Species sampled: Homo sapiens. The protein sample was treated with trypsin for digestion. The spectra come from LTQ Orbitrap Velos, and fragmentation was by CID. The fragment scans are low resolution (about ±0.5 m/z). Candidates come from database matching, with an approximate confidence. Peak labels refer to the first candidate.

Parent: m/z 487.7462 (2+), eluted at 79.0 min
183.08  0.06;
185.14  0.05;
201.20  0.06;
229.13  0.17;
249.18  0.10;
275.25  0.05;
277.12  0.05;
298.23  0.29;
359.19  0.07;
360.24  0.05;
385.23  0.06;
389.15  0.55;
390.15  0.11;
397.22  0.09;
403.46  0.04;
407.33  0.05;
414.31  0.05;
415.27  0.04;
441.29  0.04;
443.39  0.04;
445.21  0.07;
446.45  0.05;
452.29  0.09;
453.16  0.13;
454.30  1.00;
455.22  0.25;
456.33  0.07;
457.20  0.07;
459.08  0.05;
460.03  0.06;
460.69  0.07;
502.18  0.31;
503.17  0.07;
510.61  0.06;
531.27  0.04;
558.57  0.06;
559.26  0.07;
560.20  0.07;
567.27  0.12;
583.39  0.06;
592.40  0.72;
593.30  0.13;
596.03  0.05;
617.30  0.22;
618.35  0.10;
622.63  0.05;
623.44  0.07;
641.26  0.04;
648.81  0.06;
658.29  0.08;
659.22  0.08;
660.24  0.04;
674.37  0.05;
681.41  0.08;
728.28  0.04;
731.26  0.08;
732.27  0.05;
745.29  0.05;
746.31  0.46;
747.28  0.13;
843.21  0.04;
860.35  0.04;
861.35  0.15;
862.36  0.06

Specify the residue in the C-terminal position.
R = arginine.

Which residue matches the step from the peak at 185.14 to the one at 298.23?
Between the peaks lies a gap of 113.09, matching leucine or isoleucine (L/I), for which the residue mass is 113.08.

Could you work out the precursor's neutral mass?
973.478 Da, obtained as 2 × (m/z − 1.00728).

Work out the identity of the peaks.
y_1 185.14 | y_2 298.23 | y_3 445.21 | y_4 502.18 | y_5 617.30 | y_6 746.31 | y_7 861.35 | b_2 229.13 | y_6-18 728.28 | y_4 iso1 503.17 | y_5 iso1 618.35 | y_6 iso1 747.28 | y_7 iso1 862.36

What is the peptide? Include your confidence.
LDEDGFLR[Label:13C(6)15N(4)] [high]

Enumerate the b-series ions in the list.
b2.

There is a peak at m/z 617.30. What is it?
Peak at m/z 617.30, assigned y_5: the last 5 residues (DGFLR), charge 1+.

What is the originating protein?
Teneurin-3 (TENM3, Q9P273), residues 2191 to 2198.

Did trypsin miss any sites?
No site was missed.